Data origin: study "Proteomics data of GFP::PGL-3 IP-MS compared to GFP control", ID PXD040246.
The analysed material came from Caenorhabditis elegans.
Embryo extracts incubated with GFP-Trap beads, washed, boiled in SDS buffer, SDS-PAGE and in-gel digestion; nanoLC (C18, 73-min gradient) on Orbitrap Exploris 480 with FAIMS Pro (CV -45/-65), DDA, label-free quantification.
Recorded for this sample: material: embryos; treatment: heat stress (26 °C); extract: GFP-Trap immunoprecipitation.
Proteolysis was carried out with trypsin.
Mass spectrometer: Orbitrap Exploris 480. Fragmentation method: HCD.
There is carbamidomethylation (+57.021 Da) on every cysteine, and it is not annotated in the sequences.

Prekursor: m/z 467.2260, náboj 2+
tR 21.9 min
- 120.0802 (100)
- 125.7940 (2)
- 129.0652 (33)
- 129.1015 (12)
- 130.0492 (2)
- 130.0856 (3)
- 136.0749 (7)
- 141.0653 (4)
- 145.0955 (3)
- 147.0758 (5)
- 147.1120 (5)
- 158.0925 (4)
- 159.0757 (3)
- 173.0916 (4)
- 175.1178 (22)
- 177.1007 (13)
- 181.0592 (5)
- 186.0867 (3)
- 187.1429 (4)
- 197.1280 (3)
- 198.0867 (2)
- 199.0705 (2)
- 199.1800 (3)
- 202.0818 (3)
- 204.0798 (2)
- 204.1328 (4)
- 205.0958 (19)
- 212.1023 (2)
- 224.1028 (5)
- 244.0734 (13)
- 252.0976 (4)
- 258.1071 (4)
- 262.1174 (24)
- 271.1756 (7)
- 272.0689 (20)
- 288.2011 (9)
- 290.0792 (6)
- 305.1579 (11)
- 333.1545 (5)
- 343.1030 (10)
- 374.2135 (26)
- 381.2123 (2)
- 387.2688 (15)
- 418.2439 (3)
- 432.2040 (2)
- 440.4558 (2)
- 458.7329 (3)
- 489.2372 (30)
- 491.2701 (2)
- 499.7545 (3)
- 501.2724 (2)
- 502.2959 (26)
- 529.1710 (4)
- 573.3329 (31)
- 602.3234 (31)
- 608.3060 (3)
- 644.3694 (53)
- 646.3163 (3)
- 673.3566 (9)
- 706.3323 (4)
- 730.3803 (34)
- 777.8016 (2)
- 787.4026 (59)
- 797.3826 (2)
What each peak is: 158.0925 y1-NH3, 175.1178 y1, 258.1071 AAD internal, 271.1756 y2-NH3, 272.0689 b2-H2O, 288.2011 y2, 290.0792 b2, 343.1030 b3-H2O, 387.2688 y3, 502.2959 y4, 529.1710 b5-H2O, 573.3329 y5, 644.3694 y6
Candidate: ECAADVLR
Conf.: secure
Other contenders: none in contention
Modified residues: only the fixed ones
Chemical formula: C37H64N12O14S
Error: -1.2 ppm
Matched intensity: 28%
Cleavages seen: 6 of 7
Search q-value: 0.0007
Organism: Caenorhabditis elegans
Measured neutral mass: 932.437 Da